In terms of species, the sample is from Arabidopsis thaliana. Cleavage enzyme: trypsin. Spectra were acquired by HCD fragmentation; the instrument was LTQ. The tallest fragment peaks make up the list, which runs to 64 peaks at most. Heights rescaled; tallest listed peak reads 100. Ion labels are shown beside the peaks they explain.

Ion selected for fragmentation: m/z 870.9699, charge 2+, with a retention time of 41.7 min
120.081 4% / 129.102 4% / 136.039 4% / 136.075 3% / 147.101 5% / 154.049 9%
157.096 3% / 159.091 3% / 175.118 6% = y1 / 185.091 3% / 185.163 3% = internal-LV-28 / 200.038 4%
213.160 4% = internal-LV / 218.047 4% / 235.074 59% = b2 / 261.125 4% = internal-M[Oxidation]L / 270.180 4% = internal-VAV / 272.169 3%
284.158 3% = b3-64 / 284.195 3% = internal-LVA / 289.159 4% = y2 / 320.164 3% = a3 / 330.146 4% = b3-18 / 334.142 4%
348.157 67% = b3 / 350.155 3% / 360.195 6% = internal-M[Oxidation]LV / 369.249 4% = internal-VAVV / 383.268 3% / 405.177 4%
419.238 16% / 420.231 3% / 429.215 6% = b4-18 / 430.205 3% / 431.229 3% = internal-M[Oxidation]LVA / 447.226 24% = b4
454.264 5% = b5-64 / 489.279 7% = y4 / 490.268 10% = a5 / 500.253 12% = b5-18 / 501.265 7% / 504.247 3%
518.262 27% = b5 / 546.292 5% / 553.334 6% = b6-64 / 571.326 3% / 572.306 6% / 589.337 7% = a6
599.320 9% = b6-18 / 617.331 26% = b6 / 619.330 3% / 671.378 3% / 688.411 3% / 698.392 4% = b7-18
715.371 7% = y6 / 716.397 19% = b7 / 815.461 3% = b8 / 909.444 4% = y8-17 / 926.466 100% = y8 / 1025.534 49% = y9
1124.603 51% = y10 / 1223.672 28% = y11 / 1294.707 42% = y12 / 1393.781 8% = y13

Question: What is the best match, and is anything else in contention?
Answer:
  SM[Oxidation]LVAVVVPNPETVNR (confidence 99%)

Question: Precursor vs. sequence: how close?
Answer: m/z (calc) = 870.9693; error = +0.7 ppm.